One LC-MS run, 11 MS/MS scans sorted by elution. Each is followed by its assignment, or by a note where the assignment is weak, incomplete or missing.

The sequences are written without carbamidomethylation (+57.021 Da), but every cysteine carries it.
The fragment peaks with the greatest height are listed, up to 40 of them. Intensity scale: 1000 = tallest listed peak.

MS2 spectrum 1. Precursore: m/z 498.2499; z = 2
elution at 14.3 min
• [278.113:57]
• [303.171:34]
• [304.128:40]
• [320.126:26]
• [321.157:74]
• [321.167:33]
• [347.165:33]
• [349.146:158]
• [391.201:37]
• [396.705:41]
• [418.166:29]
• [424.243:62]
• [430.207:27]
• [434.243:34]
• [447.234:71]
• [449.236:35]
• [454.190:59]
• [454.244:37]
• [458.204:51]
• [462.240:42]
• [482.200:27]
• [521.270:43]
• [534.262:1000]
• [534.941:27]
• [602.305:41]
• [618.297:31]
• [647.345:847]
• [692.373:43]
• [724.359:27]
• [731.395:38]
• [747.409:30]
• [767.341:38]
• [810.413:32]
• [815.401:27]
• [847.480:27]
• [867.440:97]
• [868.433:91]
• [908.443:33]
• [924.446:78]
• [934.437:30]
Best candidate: no peptide assigned

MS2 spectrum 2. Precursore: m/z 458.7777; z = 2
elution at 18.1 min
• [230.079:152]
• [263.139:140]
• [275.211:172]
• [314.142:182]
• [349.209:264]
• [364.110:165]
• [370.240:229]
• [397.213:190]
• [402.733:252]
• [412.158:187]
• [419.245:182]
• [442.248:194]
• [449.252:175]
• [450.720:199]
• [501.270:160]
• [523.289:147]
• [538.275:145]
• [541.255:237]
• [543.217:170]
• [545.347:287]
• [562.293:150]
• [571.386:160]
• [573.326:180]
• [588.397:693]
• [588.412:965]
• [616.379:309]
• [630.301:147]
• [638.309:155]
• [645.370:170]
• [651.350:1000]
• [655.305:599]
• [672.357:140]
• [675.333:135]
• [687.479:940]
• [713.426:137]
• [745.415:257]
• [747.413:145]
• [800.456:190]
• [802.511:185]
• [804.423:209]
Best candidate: NDVSLLKK (confidence 70%)
Peak assignments:
b2 230.079
y2 275.211
y5-NH3 571.386
y5 588.412
y6 687.479
y7 802.511

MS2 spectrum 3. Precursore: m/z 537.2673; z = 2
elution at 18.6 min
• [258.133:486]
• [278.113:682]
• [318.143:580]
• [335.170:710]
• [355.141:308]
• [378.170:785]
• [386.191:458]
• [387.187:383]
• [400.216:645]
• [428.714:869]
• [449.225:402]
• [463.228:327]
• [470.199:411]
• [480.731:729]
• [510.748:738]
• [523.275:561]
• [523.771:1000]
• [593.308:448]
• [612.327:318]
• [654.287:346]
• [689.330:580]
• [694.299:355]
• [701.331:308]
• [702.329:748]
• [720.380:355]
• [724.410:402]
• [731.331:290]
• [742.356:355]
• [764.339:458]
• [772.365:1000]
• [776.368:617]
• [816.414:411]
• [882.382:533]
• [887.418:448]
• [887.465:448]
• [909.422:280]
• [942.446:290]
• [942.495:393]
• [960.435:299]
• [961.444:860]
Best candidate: no reliable match

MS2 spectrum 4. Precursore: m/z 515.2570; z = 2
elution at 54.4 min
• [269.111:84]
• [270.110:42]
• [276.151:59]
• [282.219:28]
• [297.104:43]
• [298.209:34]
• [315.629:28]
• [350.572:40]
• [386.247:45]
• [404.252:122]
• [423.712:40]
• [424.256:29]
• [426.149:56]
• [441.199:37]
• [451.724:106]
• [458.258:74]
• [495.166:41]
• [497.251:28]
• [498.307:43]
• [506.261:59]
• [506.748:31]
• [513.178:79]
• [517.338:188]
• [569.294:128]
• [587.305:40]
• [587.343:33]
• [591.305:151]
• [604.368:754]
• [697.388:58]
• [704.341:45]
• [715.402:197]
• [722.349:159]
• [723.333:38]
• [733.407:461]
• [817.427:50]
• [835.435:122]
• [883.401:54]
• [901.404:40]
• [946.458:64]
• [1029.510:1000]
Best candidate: unknown

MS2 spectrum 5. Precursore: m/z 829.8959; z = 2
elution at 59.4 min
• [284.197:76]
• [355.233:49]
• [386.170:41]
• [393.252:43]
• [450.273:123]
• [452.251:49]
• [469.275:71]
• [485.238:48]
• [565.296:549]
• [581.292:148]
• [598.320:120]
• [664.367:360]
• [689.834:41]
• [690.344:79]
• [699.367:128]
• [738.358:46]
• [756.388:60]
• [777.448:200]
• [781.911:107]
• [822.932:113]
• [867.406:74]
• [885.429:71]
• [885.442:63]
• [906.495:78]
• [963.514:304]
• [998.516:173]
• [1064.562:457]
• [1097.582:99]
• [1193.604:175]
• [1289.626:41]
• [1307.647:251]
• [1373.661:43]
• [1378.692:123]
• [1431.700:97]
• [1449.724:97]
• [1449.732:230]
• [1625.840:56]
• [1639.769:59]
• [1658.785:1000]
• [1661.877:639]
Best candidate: no peptide assigned

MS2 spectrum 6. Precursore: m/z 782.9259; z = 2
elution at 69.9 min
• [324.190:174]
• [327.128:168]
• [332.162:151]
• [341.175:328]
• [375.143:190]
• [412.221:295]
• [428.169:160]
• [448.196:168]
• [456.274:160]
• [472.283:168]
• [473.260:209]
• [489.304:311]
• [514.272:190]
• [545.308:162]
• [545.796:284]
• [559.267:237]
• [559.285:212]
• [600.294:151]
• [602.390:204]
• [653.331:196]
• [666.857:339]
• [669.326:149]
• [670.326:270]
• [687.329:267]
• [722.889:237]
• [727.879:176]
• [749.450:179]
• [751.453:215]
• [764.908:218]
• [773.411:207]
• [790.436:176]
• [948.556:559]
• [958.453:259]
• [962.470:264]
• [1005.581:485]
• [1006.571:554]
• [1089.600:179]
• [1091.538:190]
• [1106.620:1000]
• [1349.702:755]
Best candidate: unknown
Seems to contain ions of: TIDGATGAQFLQTLK, charge 2, m/z 782.42; its peaks: y4 489.304, y5 602.390, b8 687.329, y8 948.556, y10 1106.620, y13 1349.702

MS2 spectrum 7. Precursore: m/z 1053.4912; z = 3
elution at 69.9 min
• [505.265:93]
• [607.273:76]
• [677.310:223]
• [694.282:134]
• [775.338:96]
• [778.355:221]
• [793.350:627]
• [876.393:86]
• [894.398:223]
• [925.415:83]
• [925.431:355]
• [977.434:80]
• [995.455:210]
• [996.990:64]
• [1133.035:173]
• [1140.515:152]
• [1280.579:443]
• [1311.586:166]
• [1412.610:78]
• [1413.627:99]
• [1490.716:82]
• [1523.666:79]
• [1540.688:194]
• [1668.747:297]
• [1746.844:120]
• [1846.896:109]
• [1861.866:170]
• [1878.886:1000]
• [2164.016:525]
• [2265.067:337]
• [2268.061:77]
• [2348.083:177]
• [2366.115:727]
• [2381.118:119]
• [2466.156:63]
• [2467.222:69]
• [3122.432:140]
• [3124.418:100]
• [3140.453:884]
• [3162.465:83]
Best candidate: unidentified
Seems to contain ions of: WAADSYVTTNGLPIQQTGNSQFTGDDTAAK, charge 3, m/z 1053.16; its peaks: y5 505.265, y7 677.310, b6 694.282, y8 778.355, b7 793.350, b8 894.398, y9 925.431, y11 1140.515, y13 1311.586, y15 1540.688, y16 1668.747, b17 1846.896, y18 1878.886

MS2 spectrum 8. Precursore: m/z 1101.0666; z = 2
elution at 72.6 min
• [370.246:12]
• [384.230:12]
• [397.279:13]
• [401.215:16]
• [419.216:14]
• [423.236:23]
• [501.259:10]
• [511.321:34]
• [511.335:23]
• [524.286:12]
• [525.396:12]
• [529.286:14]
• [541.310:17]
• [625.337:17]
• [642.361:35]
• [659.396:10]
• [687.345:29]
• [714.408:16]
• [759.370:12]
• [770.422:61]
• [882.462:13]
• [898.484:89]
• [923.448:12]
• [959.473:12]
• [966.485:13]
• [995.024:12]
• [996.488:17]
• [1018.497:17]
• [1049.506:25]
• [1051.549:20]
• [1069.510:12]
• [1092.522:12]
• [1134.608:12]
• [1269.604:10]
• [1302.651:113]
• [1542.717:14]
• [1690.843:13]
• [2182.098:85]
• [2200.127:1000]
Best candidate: unknown
Seems to contain ions of: VIGQIMQQPGVQYAYTTFR, charge 2, m/z 1100.56; its peaks: y3 423.236, b5 511.321, y4 524.286, b6 642.361, y5 687.345, b7 770.422, b8 898.484, y8 1049.506, y11 1302.651

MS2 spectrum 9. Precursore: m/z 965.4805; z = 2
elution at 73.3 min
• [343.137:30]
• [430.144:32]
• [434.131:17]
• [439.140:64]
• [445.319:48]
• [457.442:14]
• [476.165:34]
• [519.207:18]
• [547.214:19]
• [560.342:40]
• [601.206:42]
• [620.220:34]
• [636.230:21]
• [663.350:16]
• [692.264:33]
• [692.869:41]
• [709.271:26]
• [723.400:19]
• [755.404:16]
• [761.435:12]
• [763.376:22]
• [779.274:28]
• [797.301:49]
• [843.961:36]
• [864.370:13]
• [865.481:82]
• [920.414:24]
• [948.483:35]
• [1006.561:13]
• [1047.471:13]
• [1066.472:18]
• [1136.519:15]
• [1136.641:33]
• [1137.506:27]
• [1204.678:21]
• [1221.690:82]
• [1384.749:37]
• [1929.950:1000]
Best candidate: no reliable match

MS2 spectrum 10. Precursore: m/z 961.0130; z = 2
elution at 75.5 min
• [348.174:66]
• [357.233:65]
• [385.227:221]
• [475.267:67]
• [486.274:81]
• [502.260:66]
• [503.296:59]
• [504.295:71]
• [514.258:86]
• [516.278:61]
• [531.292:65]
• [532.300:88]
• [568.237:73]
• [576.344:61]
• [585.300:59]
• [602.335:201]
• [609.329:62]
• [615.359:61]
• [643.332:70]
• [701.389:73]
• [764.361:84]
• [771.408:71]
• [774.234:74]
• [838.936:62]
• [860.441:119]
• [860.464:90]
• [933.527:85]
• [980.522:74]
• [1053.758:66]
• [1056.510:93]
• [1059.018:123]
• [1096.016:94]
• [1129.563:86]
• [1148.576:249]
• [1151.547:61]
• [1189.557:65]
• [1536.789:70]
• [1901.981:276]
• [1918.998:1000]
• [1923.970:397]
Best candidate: no confident match

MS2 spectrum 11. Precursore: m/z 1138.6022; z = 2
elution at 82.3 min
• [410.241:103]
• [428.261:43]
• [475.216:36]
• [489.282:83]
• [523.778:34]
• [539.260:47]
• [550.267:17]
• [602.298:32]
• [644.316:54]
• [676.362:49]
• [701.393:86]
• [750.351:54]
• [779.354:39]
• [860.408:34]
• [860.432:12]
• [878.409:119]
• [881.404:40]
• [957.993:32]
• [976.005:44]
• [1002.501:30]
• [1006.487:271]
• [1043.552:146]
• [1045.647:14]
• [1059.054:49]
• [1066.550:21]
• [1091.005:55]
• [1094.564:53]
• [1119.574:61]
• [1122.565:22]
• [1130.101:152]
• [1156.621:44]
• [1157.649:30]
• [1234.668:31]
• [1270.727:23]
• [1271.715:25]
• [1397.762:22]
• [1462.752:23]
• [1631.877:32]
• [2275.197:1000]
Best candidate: unidentified
Seems to contain ions of: VAGVTESSFQLIDNINVGGQVK, charge 2, m/z 1138.10; its peaks: y7 701.393, b10 1006.487, y10 1043.552, b11 1119.574, y15 1631.877

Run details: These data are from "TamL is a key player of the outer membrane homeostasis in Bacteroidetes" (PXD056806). Sample: Flavobacterium johnsoniae. Recorded for this sample: medium: CYE medium. Digestion was done with trypsin. Spectra from timsTOF Pro.